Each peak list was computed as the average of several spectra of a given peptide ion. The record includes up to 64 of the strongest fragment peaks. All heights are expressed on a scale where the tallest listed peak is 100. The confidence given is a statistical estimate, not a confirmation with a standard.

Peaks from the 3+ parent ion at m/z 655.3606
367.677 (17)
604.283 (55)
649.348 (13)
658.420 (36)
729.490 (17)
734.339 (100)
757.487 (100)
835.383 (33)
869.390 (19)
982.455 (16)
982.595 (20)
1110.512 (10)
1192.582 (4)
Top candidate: KVVLFAVPGAFTPTC(+57.02)TQK (probable)
Molecular formula: C91H146N22O24S
Calculated mass: 1963.0601 Da
Intensity explained: 95%
Residues whose order the peaks leave open: K1-A6, G9-A10, P13-K18
Peak identities:
| m/z | ion |
|---|---|
| 367.677 | y6++ |
| 604.283 | y11++ |
| 649.348 | precursor-H2O+++ |
| 658.420 | b6+ |
| 729.490 | a7+ |
| 734.339 | y6+ |
| 757.487 | b7+ |
| 835.383 | y7+ |
| 982.455 | y8+ |
| 982.595 | b10+ |
| 1110.512 | y10+ |

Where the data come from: This one is from Zea mays. Fragmentation: CID.